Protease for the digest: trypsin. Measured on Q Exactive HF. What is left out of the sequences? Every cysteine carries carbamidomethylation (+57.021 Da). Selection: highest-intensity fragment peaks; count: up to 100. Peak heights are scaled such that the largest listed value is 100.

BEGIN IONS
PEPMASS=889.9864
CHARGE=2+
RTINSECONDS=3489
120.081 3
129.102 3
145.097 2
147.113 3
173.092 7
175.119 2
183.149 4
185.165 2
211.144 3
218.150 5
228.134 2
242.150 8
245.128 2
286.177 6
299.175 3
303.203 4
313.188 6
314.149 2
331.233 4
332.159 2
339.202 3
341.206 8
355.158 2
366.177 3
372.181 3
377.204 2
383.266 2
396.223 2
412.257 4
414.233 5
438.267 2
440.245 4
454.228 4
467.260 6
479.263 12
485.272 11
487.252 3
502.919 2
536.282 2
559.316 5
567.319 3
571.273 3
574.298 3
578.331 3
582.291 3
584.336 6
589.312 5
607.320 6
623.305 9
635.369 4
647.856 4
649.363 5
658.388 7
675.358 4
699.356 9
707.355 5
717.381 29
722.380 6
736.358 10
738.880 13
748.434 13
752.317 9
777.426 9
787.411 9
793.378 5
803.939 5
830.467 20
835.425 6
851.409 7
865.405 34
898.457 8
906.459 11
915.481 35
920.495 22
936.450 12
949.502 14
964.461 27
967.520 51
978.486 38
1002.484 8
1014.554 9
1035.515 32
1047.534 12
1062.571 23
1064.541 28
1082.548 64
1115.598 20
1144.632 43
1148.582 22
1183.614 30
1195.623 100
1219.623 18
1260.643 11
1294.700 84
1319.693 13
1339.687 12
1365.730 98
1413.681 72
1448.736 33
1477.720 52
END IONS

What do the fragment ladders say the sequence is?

Precursor at m/z 889.9864 and 2+, hence neutral mass 1777.958 Da.

Reading the y ions from the C-terminus, with water plus a proton (19.018) as the start:
y1 147.113: +128.095 = K
y2 218.150: +71.037 = A
y3 331.233: +113.083 = L/I
y5 589.312: +258.079 = maybe E + E
y6 717.381: +128.069 = Q
y7 830.467: +113.086 = L/I
y8 967.520: +137.053 = H
y9 1082.548: +115.028 = D
y10 1195.623: +113.075 = L/I
y11 1294.700: +99.077 = V
y12 1365.730: +71.030 = A
Subtract the last y ion from the whole peptide (MH+): 413.24 = an open gap

Reading from the N-terminal end, the b series starts at a proton (1.007):
b2 173.092: +172.085 = a gap that may be A + T (this step gives no order)
b3 286.177: +113.085 = L/I
b4 414.233: +128.056 = Q
b5 485.272: +71.039 = A
b6 584.336: +99.064 = V
b? 949.502: +365.166 = an open gap
b? 1319.693: +370.191 = an open gap
b? 1448.736: +129.043 = E
Last b ion to MH+ minus water: 312.22 = maybe R + R

b 1319.693 plus y 589.312 differs from the neutral mass plus two protons by 129.03 = E

The steps fix (172.085 Da)LQAVLDHLQEELAK, where a mass stands for residues that they leave open. Mass does not tell L from I, so L stands for either.

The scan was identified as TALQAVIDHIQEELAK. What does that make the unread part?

- TA: calculated 172.085, observed 172.085
Peptide mass: 1777.957 Da (calculated).

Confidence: confident, 99%
Explained peaks: y1-18 129.102, a2 145.097, y1 147.113, b2 173.092, y2 218.150, internal LQ 242.150, b3 286.177, internal ALQ 313.188, y3 331.233, internal IDH 366.177, b4-18 396.223, internal LQAV 412.257, b4 414.233, b5-18 467.260, internal IDHI 479.263, b5 485.272, b6-17 567.319, b6 584.336, y5 589.312, y11^2 647.856, y6-18 699.356, y6 717.381, y13-17^2 738.880, y14^2 803.939, y7 830.467, b9 949.502, y8 967.520, y9-18 1064.541, y9 1082.548, y10 1195.623, y11 1294.700, b12 1319.693, y12 1365.730, b13 1448.736